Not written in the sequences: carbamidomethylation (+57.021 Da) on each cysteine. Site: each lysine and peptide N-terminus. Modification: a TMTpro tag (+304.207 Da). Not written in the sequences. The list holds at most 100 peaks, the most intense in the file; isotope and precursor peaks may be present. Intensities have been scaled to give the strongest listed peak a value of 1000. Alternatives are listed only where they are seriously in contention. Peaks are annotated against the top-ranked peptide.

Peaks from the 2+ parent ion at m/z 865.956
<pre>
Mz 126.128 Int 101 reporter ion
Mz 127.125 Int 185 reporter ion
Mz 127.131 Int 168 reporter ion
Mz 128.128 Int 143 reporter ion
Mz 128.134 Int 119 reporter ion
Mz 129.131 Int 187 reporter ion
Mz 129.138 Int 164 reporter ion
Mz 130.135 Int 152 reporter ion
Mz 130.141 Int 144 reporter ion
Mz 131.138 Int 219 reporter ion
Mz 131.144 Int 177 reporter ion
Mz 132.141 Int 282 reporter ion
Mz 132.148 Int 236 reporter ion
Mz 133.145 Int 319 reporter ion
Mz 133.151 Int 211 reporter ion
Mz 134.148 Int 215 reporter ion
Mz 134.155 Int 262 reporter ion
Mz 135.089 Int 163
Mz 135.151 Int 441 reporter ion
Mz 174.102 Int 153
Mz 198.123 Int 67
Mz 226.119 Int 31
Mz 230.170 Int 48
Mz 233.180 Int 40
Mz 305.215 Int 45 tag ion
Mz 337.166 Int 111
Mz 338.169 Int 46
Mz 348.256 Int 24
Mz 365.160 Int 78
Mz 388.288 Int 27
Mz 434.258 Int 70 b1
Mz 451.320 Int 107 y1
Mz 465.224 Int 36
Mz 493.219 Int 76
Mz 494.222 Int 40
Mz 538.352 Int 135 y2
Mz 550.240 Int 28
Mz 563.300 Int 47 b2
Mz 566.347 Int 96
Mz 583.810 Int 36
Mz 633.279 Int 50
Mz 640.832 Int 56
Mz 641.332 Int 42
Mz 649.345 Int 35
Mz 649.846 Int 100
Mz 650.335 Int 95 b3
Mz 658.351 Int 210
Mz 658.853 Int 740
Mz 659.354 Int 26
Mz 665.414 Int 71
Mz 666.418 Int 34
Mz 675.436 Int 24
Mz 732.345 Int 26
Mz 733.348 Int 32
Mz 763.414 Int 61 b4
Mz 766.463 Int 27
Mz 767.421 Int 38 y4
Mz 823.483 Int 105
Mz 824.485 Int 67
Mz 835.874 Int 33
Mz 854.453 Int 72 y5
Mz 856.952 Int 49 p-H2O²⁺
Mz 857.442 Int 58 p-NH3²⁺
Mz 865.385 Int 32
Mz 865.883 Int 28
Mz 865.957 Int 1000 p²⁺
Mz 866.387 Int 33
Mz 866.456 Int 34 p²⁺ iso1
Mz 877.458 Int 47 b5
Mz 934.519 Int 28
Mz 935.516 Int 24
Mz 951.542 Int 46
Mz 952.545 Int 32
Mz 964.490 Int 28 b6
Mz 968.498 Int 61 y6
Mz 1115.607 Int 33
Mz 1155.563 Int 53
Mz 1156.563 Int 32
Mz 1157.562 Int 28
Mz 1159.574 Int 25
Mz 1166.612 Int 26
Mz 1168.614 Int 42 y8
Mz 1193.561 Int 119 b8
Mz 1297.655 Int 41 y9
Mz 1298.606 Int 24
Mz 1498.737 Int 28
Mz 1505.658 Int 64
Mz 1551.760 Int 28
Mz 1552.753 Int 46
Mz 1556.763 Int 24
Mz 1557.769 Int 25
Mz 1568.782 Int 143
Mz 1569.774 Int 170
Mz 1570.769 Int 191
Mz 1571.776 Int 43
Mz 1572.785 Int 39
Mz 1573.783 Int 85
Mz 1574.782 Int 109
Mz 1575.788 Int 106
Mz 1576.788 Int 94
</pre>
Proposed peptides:
1) EESLNSNDSK - near certain
Chemical formula: C59[13C]14H121N15[15N]4O28; Theoretical neutral mass: 1729.8980 Da; Share of listed intensity explained: 57%; Organism: Mus musculus; Observed mass: 1729.897 Da

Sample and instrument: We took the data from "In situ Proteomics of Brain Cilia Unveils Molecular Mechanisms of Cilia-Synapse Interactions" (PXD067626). The sample is from Mus musculus. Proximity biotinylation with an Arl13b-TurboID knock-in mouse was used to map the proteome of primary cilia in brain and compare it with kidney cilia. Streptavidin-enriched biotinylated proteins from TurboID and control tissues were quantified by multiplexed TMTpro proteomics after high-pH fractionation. The peptides come from proteins digested with trypsin. Peptide fragmentation: HCD.